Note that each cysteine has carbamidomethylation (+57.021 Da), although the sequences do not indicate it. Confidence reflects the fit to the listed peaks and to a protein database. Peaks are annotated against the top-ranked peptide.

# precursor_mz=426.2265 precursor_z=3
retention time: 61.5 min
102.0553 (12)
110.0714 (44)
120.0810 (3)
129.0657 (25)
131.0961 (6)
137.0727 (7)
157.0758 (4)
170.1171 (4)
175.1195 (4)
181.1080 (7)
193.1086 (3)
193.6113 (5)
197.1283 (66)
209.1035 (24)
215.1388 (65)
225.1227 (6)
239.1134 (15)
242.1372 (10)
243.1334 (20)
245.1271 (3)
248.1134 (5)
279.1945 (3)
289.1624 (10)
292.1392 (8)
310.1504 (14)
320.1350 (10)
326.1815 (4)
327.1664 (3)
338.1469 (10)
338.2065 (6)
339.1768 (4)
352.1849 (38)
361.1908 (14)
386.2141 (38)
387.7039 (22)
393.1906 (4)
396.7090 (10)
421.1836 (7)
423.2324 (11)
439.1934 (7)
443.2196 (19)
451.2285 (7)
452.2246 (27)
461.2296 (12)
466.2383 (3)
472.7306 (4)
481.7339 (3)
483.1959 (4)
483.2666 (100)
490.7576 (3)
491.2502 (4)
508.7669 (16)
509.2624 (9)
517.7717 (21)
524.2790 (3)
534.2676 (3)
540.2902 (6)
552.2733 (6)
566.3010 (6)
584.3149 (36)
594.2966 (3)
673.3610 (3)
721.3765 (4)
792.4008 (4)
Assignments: 102.0553 -> a1+, 110.0714 -> imm. H, 175.1195 -> y1+, 181.1080 -> int. AH-CO, 193.6113 -> y4++, 209.1035 -> int. AH, 215.1388 -> a2+, 225.1227 -> b2-H2O+, 239.1134 -> int. HT, 242.1372 -> y5++, 243.1334 -> b2+, 289.1624 -> y3+, 292.1392 -> int. AHT-H2O, 310.1504 -> int. AHT, 320.1350 -> int. EAH-H2O, 338.1469 -> int. EAH, 338.2065 -> b3-H2O+, 352.1849 -> y7-H2O++, 361.1908 -> y7++, 386.2141 -> y4+, 387.7039 -> y8-H2O++, 396.7090 -> y8++, 439.1934 -> int. EAHT, 451.2285 -> int. LEAH, 452.2246 -> y9-H2O++, 461.2296 -> y9++, 466.2383 -> y5-NH3+, 483.2666 -> y5+, 508.7669 -> y10-H2O++, 509.2624 -> y10-NH3++, 517.7717 -> y10++, 566.3010 -> y6-H2O+, 584.3149 -> y6+, 721.3765 -> y7+
First choice: EILEAHTPPGGR
Confidence in the match: very high
Lower-ranked matches: none
PTMs: none
Formula: C55H89N17O18
Calculated monoisotopic mass: 1275.6571 Da
Precursor mass error: +0.4 ppm
Share of listed intensity explained: 74%
Bonds covered: 9 of 11
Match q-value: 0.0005
Observed mass: 1275.658 Da
Order not fixed by the main ion series: E1-I2

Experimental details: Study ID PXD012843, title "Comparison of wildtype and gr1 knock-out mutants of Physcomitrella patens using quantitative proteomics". Species sampled: Physcomitrium patens. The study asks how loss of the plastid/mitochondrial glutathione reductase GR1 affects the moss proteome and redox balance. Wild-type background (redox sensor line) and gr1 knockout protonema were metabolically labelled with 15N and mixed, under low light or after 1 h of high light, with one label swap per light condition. Recorded for this sample: material: protonema; treatment: low light; mixed genotypes: wild type background (plastid roGFP2 sensor line) and gr1 knockout. Proteolytic enzyme: trypsin. MS2 spectra: HCD, acquired on Q Exactive.